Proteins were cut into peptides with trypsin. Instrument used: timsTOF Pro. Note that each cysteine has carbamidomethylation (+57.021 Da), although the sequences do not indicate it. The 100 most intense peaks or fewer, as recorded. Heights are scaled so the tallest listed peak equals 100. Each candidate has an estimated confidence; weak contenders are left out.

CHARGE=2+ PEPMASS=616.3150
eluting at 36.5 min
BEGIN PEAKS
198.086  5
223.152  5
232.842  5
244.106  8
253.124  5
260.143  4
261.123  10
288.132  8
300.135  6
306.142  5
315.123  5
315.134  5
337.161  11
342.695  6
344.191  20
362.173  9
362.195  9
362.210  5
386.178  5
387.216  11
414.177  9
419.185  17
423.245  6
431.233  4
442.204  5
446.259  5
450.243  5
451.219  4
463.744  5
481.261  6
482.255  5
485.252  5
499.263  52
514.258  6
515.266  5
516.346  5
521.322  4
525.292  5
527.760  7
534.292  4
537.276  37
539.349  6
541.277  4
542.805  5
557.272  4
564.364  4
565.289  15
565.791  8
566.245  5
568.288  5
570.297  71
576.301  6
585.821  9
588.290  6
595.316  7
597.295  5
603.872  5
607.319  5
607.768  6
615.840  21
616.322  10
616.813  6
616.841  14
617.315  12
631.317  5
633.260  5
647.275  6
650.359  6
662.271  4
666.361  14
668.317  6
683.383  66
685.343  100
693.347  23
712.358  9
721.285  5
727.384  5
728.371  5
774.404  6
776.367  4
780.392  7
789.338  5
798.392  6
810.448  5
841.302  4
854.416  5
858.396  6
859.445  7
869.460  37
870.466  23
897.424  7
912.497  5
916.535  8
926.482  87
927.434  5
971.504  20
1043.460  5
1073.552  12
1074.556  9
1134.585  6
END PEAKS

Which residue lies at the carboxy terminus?
Lysine [K].

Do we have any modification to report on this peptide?
Negative.

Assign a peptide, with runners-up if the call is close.
* TGFGWLAHQSK, probability 99%

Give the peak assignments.
244.106 int(GW)
288.132 b3-H2O
306.142 b3
337.161 int(AHQ)
344.191 y3-H2O
450.243 int(LAHQ)
463.744 y8++
499.263 y4
537.276 y9++
557.272 y10-NH3++
570.297 y5
666.361 y6-NH3
683.383 y6
869.460 y7
870.466 y7 isotope
926.482 y8
1073.552 y9
1074.556 y9 isotope

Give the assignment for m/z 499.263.
Assignment for m/z 499.263: y4, i.e. the last 4 residues (HQSK), charge 1+.

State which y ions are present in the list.
y4, y5, y6, y7, y8 and y9.

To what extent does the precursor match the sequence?
The calculated m/z comes out at 616.3146, for an error of +0.7 ppm.